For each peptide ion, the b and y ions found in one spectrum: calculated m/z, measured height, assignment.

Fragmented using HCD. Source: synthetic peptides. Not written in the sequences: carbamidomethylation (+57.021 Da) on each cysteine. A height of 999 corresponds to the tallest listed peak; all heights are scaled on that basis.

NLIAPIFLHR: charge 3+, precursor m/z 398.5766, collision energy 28
- 156.59 | 14 "y2++",
- 175.12 | 86 "y1+",
- 213.13 | 20 "y3++",
- 228.13 | 138 "b2+",
- 286.67 | 38 "y4++",
- 312.18 | 132 "y2+",
- 341.22 | 55 "b3+",
- 343.21 | 47 "y5++",
- 391.74 | 999 "y6++",
- 412.26 | 32 "b4+",
- 425.26 | 213 "y3+",
- 427.26 | 345 "y7++",
- 483.80 | 22 "y8++",
- 509.31 | 9 "b5+",
- 510.31 | 2 "b9++",
- 540.34 | 2 "y9++",
- 572.33 | 523 "y4+",
- 622.39 | 2 "b6+",
- 685.41 | 147 "y5+",
- 782.47 | 192 "y6+",
- 853.50 | 31 "y7+"

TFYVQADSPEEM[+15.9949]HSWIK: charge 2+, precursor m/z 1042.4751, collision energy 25
- 249.12 | 608 "b2+",
- 260.20 | 370 "y2+",
- 412.19 | 897 "b3+",
- 511.26 | 361 "b4+",
- 639.31 | 385 "b5+",
- 787.35 | 440 "y13++",
- 836.89 | 416 "y14++",
- 918.42 | 476 "y15++",
- 1172.54 | 999 "y9+",
- 1259.57 | 380 "y10+",
- 1374.60 | 776 "y11+",
- 1445.64 | 913 "y12+",
- 1573.70 | 367 "y13+"

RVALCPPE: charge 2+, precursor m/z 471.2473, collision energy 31
- 148.06 | 7 "y1+",
- 220.65 | 10 "b4++",
- 245.11 | 395 "y2+",
- 256.18 | 7 "b2+",
- 300.67 | 109 "b5++",
- 327.21 | 45 "b3+",
- 342.17 | 922 "y3+",
- 349.19 | 10 "b6++",
- 440.30 | 257 "b4+",
- 502.20 | 15 "y4+",
- 600.33 | 999 "b5+",
- 697.38 | 28 "b6+"

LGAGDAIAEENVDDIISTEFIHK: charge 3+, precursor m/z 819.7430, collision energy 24
- 147.11 | 69 "y1+",
- 171.11 | 136 "b2+",
- 242.15 | 76 "b3+",
- 284.17 | 117 "y2+",
- 299.17 | 42 "b4+",
- 337.19 | 14 "y5++",
- 397.26 | 40 "y3+",
- 414.20 | 185 "b5+",
- 431.23 | 46 "y7++",
- 485.24 | 210 "b6+",
- 487.77 | 131 "y8++",
- 544.31 | 97 "y9++",
- 544.32 | 97 "y4+",
- 598.32 | 320 "b7+",
- 601.82 | 27 "y10++",
- 659.34 | 39 "y11++",
- 669.36 | 118 "b8+",
- 673.37 | 76 "y5+",
- 708.87 | 21 "y12++",
- 765.89 | 76 "y13++",
- 774.41 | 144 "y6+",
- 798.40 | 88 "b9+",
- 830.41 | 142 "y14++",
- 861.45 | 649 "y7+",
- 894.94 | 239 "y15++",
- 927.44 | 71 "b10+",
- 930.45 | 999 "y16++",
- 974.53 | 417 "y8+",
- 987.00 | 383 "y17++",
- 1022.52 | 285 "y18++",
- 1041.48 | 100 "b11+",
- 1080.03 | 90 "y19++",
- 1087.61 | 50 "y9+",
- 1108.54 | 150 "y20++",
- 1140.55 | 55 "b12+",
- 1144.06 | 62 "y21++",
- 1156.06 | 38 "b22++",
- 1172.57 | 102 "y22++",
- 1202.64 | 75 "y10+",
- 1255.58 | 24 "b13+",
- 1317.67 | 138 "y11+",
- 1370.61 | 281 "b14+",
- 1416.74 | 12 "y12+",
- 1483.69 | 94 "b15+",
- 1530.78 | 25 "y13+",
- 1596.78 | 11 "b16+"

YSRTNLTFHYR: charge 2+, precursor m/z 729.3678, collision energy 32
- 175.12 | 999 "y1+",
- 251.10 | 133 "b2+",
- 338.18 | 237 "y2+",
- 407.20 | 214 "b3+",
- 475.24 | 250 "y3+",
- 560.78 | 248 "b9++",
- 604.32 | 86 "y9++",
- 622.29 | 239 "b5+",
- 622.31 | 239 "y4+",
- 642.31 | 201 "b10++",
- 647.84 | 88 "y10++",
- 723.36 | 302 "y5+",
- 836.43 | 235 "b7+",
- 836.44 | 235 "y6+",
- 950.48 | 200 "y7+",
- 983.49 | 468 "b8+",
- 1051.53 | 560 "y8+",
- 1120.55 | 280 "b9+",
- 1283.62 | 203 "b10+"

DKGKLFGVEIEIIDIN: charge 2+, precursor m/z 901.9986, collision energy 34
- 133.06 | 999 "y1+",
- 246.14 | 293 "y2+",
- 429.25 | 358 "b4+",
- 487.77 | 220 "b9++",
- 542.33 | 270 "b5+",
- 544.31 | 215 "b10++",
- 608.83 | 229 "b11++",
- 689.40 | 246 "b6+",
- 746.42 | 119 "b7+",
- 845.49 | 417 "b8+"